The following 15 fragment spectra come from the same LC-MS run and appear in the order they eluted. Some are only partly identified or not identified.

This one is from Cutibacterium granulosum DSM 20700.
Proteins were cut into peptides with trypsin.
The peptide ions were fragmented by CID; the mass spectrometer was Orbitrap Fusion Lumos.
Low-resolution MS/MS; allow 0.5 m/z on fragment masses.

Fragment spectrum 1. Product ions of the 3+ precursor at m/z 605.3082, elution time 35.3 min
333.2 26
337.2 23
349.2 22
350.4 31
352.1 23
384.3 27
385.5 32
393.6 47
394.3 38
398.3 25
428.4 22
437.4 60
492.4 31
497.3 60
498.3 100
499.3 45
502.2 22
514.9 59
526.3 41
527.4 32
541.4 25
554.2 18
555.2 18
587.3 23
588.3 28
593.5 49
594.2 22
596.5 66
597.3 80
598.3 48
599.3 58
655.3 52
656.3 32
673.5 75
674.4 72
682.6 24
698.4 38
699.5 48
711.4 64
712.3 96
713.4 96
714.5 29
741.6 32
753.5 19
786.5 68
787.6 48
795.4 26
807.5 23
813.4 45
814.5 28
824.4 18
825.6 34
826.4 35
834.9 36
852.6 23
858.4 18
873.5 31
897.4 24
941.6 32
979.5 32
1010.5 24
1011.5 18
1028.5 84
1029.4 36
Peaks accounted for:
y3 +GEK	333.2
y5 +YT	597.3
y6 +T	698.4
y7 +N(deam)	813.4
y8 +Q	941.6
y9 +S	1028.5
y9++	514.9
b3 +RIQ	398.3
b4 +Q	526.3
b5 +F	673.5
b5++	337.2
b6 +L	786.5
b7 +S	873.5
b7++	437.4
b12++	741.6
y7-H2O	795.4
y9-H2O	1010.5
b7-H2O++	428.4
prec-H2O+++	599.3
y7 isotope	814.5
y9-H2O isotope	1011.5
y9 isotope	1029.4
First choice: RIQQFLSQN(deam)TYTGEK
Conf.: fairly confident

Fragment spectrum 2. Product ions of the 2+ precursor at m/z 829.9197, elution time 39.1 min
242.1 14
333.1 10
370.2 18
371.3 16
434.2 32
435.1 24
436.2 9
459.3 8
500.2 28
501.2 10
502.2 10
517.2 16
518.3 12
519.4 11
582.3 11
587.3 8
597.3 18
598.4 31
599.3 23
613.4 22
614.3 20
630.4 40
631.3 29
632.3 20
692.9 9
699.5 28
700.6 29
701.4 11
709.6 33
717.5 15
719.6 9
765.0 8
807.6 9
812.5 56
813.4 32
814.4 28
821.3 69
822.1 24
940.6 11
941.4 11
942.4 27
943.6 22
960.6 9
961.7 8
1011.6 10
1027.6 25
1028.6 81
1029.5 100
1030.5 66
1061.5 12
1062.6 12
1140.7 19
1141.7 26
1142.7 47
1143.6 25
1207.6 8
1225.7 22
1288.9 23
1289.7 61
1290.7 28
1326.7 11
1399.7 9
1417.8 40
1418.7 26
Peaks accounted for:
y3 +GEK	333.1
y4 +T	434.2
y5 +Y	597.3
y7 +N(deam)T	813.4
y9 +SQ	1028.6
y10 +L	1141.7
y11 +F	1288.9
b2 +IQ	242.1
b3 +Q	370.2
b4 +F	517.2
b5 +L	630.4
b6 +S	717.5
b8 +QN(deam)	960.6
b9 +T	1061.5
y12-NH3	1399.7
b4-NH3	500.2
b5-NH3	613.4
b6-H2O	699.5
b8-H2O	942.4
b10-NH3	1207.6
prec-NH3++	821.3
b4-NH3 isotope	501.2
First choice: IQQFLSQN(deam)TYTGEK isolated at M+1
Conf.: leaning
Also possible: IQQFLSQ(deam)NTYTGEK isolated at M+1 (doubtful)

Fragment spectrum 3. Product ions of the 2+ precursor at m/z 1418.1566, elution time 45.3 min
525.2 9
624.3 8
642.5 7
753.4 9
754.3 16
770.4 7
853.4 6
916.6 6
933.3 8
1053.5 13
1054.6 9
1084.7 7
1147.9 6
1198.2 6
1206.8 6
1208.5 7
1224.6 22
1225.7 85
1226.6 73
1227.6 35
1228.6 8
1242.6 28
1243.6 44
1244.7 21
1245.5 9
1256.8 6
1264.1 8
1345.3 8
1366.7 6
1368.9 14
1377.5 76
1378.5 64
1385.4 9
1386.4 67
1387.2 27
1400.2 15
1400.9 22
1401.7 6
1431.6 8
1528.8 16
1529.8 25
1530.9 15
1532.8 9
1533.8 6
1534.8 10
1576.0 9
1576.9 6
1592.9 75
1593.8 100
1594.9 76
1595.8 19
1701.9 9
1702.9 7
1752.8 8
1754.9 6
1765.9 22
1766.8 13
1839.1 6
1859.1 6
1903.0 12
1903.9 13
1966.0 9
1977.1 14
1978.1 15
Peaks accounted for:
y7	754.3
y8 +V	853.4
y13	1366.7
y15 +PE	1592.9
b6	770.4
b7 +Y	933.3
b10 +HGD	1242.6
b4-NH3	525.2
b5-NH3	624.3
b6-NH3	753.4
b7-NH3	916.6
b8-NH3	1053.5
b10-H2O	1224.6
b10-NH3	1225.7
b15-NH3	1752.8
b8-NH3 isotope	1054.6
b10-NH3 isotope	1226.6
First choice: QYHLVEYHGDPEATEVLVC(cam)M(ox)GSGAR isolated at M+1
Conf.: fairly confident

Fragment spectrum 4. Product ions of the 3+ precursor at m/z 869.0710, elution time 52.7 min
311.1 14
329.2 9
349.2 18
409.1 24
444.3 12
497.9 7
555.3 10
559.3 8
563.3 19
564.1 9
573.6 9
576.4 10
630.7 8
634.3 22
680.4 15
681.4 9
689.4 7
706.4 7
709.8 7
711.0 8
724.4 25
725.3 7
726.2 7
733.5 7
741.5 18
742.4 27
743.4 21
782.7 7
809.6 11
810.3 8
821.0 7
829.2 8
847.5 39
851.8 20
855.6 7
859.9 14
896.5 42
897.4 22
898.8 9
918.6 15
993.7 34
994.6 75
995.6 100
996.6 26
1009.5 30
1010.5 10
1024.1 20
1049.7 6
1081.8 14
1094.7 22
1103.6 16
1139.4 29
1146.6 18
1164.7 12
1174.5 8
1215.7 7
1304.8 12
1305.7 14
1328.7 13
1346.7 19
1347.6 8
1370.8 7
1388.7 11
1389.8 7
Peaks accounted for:
y6	680.4
y7 +E	809.6
y8 +S	896.5
y9 +L	1009.5
y10 +H	1146.6
y17++	995.6
y18++ +G	1024.1
y19++ +D	1081.8
y20++ +N(deam)	1139.4
b3 +SKI	329.2
b4 +N(deam)	444.3
b5 +D	559.3
b12	1346.7
b15++ +IHL	855.6
y5-NH3	576.4
b12-H2O	1328.7
a7	689.4
y11++ or y16+++	630.7
y8 isotope	897.4
y9 isotope	1010.5
b12 isotope	1347.6
First choice: SKIN(deam)DGTSYYTDIHLSESGMMVR
Conf.: fairly confident

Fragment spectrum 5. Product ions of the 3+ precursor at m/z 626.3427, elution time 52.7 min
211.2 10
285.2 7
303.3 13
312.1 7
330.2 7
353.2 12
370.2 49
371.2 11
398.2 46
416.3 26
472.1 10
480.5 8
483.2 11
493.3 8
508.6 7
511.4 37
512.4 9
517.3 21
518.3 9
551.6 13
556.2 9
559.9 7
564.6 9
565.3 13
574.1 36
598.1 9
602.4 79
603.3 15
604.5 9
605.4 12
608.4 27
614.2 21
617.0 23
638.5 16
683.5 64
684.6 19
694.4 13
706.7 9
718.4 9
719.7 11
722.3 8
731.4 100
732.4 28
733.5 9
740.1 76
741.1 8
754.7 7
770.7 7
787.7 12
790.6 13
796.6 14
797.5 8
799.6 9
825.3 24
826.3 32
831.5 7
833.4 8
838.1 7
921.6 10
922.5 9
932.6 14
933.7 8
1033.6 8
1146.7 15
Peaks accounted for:
y2 +QR	303.3
y3 +L	416.3
y5 +N(deam)A	602.4
y6 +E	731.4
b7	718.4
b8 +I	831.5
b9 +T	932.6
b10 +T	1033.6
b10++	517.3
b11 +L	1146.7
b11++	574.1
b12++ +E	638.5
y2-H2O	285.2
y15-H2O++	838.1
y5 isotope	603.3
y6 isotope	732.4
b9 isotope	933.7
First choice: ALGIHPEITTLEN(deam)ALQR
Conf.: fairly confident

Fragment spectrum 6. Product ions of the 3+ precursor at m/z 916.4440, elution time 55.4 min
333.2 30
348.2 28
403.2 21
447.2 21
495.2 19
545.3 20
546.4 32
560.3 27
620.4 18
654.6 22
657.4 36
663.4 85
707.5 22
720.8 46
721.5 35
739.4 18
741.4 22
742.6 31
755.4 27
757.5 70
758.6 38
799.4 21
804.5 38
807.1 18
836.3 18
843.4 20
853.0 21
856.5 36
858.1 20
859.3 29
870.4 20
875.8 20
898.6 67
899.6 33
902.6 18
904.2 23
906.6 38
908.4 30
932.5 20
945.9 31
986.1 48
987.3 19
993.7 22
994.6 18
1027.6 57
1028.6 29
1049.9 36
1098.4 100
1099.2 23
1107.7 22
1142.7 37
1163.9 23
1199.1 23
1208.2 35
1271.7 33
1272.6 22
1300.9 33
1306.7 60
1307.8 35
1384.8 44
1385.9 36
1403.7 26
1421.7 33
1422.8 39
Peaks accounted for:
y2 +WK	333.2
y5 +SSL	620.4
y6 +H	757.5
y7 +V	856.5
y8 +H	993.7
y12++	663.4
y13++ +N(deam)	720.8
y15++ +GD	807.1
y18+++ +PIF	657.4
y19++ +K	1049.9
y20++ +P	1098.4
y21++ +M	1163.9
b12	1306.7
b13 +N(deam)	1421.7
b18++	945.9
b24++	1300.9
b4-H2O	403.2
b13-H2O	1403.7
b21++ or y9-NH3	1107.7
y6 isotope	758.6
y8 isotope	994.6
b12 isotope	1307.8
First choice: TATFMPKPIFGDN(deam)GSGMHVHSSLWK isolated at M+1
Conf.: leaning

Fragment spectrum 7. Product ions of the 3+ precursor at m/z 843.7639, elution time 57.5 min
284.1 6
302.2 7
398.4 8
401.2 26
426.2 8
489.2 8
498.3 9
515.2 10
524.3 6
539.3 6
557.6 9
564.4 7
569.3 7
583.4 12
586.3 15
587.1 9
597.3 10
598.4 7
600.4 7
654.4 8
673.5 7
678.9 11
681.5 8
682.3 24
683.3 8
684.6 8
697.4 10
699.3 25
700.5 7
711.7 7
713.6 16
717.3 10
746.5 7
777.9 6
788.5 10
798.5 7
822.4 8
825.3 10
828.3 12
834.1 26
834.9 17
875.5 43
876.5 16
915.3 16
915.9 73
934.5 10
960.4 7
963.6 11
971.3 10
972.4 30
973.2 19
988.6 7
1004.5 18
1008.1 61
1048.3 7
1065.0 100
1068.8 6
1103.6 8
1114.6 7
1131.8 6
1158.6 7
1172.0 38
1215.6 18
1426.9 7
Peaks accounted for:
y6	717.3
y7 +A	788.5
y8 +S	875.5
y9 +I	988.6
y17++	915.9
y18++ +L	972.4
y19++ +A	1008.1
y20++ +N	1065.0
y21++ +V	1114.6
y22++ +D	1172.0
y23++ +S	1215.6
b3 +VSD	302.2
b4 +V	401.2
b5 +N	515.2
b6 +A	586.3
b7 +L	699.3
b10 +YAA	1004.5
b16++	828.3
b19++ +SAQ	971.3
y18-H2O++	963.6
b3-H2O	284.1
b5-NH3	498.3
b6-NH3	569.3
b7-NH3	682.3
y10 or b11	1103.6
b7-NH3 isotope	683.3
b7 isotope	700.5
y8 isotope	876.5
First choice: VSDVNALYAAVGEHN(deam)ISAQTVVDR
Conf.: fairly confident

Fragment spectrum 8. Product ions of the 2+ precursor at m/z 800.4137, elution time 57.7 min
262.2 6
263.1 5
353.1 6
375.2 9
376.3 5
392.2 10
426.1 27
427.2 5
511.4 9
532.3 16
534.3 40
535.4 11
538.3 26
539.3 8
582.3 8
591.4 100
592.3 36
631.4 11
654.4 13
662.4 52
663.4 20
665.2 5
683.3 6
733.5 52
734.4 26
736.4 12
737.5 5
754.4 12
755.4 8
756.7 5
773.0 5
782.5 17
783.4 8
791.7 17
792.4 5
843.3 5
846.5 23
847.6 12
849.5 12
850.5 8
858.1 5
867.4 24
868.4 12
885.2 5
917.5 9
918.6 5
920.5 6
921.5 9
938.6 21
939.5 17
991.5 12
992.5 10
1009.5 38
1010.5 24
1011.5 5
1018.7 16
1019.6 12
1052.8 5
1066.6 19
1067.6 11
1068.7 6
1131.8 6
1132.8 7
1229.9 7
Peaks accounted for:
y4	534.3
y5 +G	591.4
y6 +A	662.4
y7 +A	733.5
y8 +I	846.5
y9 +A	917.5
y10 +T	1018.7
y11 +L	1131.8
b5	582.3
b6 +T	683.3
b7 +A	754.4
b8 +I	867.4
b9 +A	938.6
b10 +A	1009.5
b11 +G	1066.6
b6-H2O	665.2
b7-H2O	736.4
b8-H2O	849.5
b9-H2O	920.5
b10-H2O	991.5
prec-H2O++	791.7
y4 isotope	535.4
y5 isotope	592.3
y6 isotope	663.4
y7 isotope	734.4
b7-H2O isotope	737.5
y8 isotope	847.6
b8 isotope	868.4
y9 isotope	918.6
b10 isotope	1010.5
y10 isotope	1019.6
b11 isotope	1067.6
First choice: MSSYLTAIAAGPYVR
Conf.: fairly confident

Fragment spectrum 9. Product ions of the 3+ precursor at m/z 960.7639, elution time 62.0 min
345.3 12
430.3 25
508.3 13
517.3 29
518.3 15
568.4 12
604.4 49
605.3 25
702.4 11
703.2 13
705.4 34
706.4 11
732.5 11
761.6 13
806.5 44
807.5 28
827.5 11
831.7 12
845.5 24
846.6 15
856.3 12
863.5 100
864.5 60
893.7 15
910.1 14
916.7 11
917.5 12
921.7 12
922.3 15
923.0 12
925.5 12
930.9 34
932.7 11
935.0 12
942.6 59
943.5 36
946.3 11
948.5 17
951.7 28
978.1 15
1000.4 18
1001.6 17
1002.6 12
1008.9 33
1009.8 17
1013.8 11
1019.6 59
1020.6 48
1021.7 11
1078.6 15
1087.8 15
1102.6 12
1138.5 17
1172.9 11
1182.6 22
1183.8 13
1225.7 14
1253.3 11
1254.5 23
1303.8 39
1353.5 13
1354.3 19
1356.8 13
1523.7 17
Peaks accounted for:
y4	430.3
y5 +S	517.3
y6 +S	604.4
y7 +T	705.4
y8 +T	806.5
y9 +G	863.5
y11 +GV	1019.6
y12 +Y	1182.6
y14 +SS	1356.8
b6++	345.3
b11	1353.5
b13 +AV	1523.7
b16++ +SSY	930.9
b18++ +GV	1008.9
b21++ +GTT	1138.5
b23++ +SS	1225.7
b25++ +GV	1303.8
y9-H2O	845.5
y6 isotope	605.3
y7 isotope	706.4
y8 isotope	807.5
y9-H2O isotope	846.6
y9 isotope	864.5
y11 isotope	1020.6
y12 isotope	1183.8
First choice: SMN(deam)SHMTMDWMAVSSYGVGTTSSGVVR isolated at M+1
Conf.: fairly confident
Also possible: SMNSHMTMDWMAVSSYGVGTTSSGVVR isolated at M+2 (doubtful)
The extra dalton could be deamidation or an isotope peak.

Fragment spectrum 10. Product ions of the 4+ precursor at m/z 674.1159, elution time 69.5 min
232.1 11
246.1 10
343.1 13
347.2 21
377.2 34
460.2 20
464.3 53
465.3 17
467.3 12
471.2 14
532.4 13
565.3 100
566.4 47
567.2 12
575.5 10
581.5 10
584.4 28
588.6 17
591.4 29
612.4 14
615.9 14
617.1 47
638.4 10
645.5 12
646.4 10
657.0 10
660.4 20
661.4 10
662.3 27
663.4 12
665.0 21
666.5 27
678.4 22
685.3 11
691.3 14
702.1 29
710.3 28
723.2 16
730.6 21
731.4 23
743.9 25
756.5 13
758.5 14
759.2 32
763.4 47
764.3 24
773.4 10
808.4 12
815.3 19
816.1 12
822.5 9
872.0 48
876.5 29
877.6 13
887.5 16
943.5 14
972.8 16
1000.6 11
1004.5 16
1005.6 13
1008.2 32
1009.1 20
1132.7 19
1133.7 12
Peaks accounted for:
y2 +AR	246.1
y3 +M	377.2
y4 +S	464.3
y5 +T	565.3
y6 +L	678.4
y17++	943.5
y18+++ +V	662.3
b6	612.4
b8 +PV	808.4
b12++	666.5
b13++ +I	723.2
b18++	972.8
b19++ +A	1008.2
y6-H2O	660.4
y7-H2O	731.4
y4 isotope	465.3
y5 isotope	566.4
y6-H2O isotope	661.4
First choice: LRADGVPVWVTHIPTVSDALTSMAR isolated at M+1
Conf.: confident

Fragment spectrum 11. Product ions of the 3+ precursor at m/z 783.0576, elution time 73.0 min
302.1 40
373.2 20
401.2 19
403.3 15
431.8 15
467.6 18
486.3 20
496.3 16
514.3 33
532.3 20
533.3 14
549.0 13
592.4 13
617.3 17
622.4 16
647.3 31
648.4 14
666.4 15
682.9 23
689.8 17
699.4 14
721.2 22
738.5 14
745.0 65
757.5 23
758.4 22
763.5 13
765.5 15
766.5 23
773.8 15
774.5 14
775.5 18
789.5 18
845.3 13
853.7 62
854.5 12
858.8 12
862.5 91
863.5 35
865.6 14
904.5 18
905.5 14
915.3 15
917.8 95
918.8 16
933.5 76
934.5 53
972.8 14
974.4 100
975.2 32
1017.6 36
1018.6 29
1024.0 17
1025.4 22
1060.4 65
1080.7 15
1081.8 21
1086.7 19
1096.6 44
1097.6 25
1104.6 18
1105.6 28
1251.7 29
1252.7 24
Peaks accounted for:
y3 +QKK	403.3
y4 +E	532.3
y5 +D	647.3
y6 +Q	775.5
y7 +S	862.5
y7++	431.8
y8 +A	933.5
y8++	467.6
y9 +Y	1096.6
y9++	549.0
y10++ +F	622.4
y14++	853.7
y15++ +K	917.8
y16++ +L	974.4
y17++ +V	1024.0
y17+++	682.9
y18+++ +D	721.2
y19+++ +A	745.0
b3 +N(deam)AD	302.1
b4 +V	401.2
b5 +L	514.3
b8 +KDF	904.5
b9 +L	1017.6
b10 +S	1104.6
b11 +F	1251.7
b5-H2O	496.3
a4	373.2
b7 or y6-H2O	757.5
y5 isotope	648.4
y7 isotope	863.5
y8 isotope	934.5
b9 isotope	1018.6
y9 isotope	1097.6
b11 isotope	1252.7
First choice: N(deam)ADVLKDFLSFYASQDEQKK
Conf.: fairly confident

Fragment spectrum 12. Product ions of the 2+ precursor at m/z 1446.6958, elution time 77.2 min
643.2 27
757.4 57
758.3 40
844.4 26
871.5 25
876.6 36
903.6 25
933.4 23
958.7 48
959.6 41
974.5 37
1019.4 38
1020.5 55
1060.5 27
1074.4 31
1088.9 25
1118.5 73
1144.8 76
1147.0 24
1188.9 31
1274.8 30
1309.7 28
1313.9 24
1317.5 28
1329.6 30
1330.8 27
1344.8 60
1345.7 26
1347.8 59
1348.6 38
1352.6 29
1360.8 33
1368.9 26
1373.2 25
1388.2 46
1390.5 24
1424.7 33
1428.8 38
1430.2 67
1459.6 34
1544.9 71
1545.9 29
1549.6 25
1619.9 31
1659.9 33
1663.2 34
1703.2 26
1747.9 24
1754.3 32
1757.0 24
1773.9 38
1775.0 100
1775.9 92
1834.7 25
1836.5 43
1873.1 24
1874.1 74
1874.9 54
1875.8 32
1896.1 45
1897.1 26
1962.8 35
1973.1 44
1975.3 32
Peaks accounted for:
y7	871.5
y8 +S	958.7
y9 +W	1144.8
y11 +AE	1344.8
y13 +AE	1544.9
y14 +D	1659.9
y15 +N(deam)	1775.0
y16 +V	1874.1
y17 +V	1973.1
y23++	1360.8
b6	643.2
b7 +N	757.4
b9 +YV	1019.4
b15	1619.9
b8-NH3	903.6
y11 isotope	1345.7
y13 isotope	1545.9
y15 isotope	1775.9
y16 isotope	1874.9
First choice: ATGHFQ(deam)NYVVN(deam)DAEAEWSILELLDR
Conf.: doubtful
Also possible: ATGHFQN(deam)YVVN(deam)DAEAEWSILELLDR (doubtful); ATGHFQ(deam)NYVVNDAEAEWSILELLDR isolated at M+1 (doubtful)

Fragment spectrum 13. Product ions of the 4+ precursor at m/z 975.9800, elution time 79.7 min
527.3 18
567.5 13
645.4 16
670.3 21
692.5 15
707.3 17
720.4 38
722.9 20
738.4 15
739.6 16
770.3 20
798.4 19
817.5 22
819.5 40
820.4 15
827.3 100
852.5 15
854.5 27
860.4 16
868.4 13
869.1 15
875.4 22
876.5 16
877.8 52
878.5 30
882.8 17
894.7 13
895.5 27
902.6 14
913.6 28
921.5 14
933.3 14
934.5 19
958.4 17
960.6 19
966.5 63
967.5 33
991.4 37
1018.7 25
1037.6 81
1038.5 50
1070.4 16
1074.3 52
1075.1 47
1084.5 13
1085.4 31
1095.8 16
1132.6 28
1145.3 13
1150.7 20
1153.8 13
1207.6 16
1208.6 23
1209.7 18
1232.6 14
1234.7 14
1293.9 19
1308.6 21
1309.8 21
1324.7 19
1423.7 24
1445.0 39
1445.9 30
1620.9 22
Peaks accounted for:
y6	645.4
y8 +TE	875.4
y13	1324.7
y14++ +N(deam)	720.4
y17++ +GGV	827.3
y18++ +T	877.8
y20++ +NL	991.4
y21++ +W	1084.5
b7	670.3
b8 +F	817.5
b12	1234.7
b15 +TWV	1620.9
b19++	1074.3
a10 or b17++	960.6
First choice: AEAGDLLFGNMDTWVLWNLTGGVN(deam)GGVHVTEPTNASR isolated at M+1
Conf.: fairly confident

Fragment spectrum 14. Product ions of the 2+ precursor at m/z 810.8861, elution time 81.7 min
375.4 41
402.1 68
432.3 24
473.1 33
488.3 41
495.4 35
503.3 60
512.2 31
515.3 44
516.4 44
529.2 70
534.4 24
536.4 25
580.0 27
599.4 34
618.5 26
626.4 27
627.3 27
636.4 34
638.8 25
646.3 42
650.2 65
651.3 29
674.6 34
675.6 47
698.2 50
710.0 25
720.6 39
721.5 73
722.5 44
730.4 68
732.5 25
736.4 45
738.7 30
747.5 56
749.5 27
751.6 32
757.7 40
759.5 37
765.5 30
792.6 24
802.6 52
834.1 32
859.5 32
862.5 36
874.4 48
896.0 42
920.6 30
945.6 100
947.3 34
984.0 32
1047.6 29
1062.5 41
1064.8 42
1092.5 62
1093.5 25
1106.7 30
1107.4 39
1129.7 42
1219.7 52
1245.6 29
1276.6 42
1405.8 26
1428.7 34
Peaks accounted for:
y3 +GYY	402.1
y4 +L	515.3
y5 +M	646.3
y6 +L	759.5
y7 +D	874.4
y8 +A	945.6
y9 +F	1092.5
b5	529.2
b7 +FA	747.5
b8 +D	862.5
b10 +LM	1106.7
b11 +L	1219.7
b12 +G	1276.6
b5-NH3	512.2
y9 isotope	1093.5
First choice: NLTAEFADLMLGYY
Conf.: confident

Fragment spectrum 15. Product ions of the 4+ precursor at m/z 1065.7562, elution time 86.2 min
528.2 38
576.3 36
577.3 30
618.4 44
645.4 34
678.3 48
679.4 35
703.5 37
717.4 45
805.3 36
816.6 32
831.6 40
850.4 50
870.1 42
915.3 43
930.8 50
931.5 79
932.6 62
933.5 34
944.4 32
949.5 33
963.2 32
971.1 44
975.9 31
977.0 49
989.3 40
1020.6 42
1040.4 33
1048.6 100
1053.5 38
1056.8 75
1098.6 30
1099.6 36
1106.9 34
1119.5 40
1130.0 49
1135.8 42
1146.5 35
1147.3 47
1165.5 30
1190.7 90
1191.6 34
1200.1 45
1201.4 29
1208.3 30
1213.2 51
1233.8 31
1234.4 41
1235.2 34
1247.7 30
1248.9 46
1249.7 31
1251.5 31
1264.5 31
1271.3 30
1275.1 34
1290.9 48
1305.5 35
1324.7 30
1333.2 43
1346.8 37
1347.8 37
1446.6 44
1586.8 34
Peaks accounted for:
y6	717.4
y7 +N	831.6
y13	1346.8
y22++	1146.5
b11	1040.4
b38+++	1324.7
y12-H2O	1271.3
y13 isotope	1347.8
First choice: IAPGAHFTMGGLWVNYDHMSTIPGLFVGGEASNNYHGANR isolated at M+1
Conf.: tentative
Also possible: IAPGAHFTMGGLWVNYDHMSTIPGLFVGGEASNN(deam)YHGANR (doubtful); IAPGAHFTMGGLWVN(deam)YDHMSTIPGLFVGGEASNNYHGANR (doubtful); IAPGAHFTMGGLWVNYDHMSTIPGLFVGGEASN(deam)NYHGANR (doubtful)